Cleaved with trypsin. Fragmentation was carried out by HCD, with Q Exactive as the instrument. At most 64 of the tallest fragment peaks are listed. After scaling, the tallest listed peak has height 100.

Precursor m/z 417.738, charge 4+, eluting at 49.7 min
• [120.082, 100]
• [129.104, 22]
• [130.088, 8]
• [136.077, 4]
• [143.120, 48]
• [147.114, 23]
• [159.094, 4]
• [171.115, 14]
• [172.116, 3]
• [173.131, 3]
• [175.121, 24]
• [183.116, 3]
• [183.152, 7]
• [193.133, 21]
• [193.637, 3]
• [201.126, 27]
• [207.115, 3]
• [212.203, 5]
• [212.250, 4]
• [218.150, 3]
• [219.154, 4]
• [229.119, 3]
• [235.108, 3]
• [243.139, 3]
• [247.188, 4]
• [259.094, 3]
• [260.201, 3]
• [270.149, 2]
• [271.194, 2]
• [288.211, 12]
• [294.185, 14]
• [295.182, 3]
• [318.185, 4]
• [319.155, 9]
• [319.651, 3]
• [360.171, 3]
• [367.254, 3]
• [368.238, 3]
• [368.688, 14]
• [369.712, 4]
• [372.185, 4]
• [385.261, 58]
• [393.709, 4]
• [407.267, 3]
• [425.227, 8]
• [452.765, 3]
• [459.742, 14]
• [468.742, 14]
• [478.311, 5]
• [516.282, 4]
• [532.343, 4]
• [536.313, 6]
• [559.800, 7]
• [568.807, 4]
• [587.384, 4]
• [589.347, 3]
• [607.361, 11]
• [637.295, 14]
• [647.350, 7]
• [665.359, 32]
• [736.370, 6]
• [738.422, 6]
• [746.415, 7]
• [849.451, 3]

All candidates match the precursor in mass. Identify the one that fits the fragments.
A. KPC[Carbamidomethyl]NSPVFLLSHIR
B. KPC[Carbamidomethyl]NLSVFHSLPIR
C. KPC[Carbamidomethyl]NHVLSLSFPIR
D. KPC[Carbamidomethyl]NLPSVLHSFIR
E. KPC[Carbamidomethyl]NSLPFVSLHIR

Selected: C, KPC[Carbamidomethyl]NHVLSLSFPIR.

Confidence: 99%
Matched peaks:
120.082  Imm-F
173.131  internal LS-CO
175.121  y1
183.116  internal LS-H2O
193.133  y3++
193.637  y3++ isotope
201.126  internal LS
288.211  y2
319.155  b5++
360.171  b6-NH3++
368.238  y3-NH3
368.688  b6++
385.261  y3
425.227  b7++
459.742  b8-H2O++
468.742  b8++
516.282  b9-H2O++
559.800  b10-H2O++
568.807  b10++
637.295  b5
736.370  b6
849.451  b7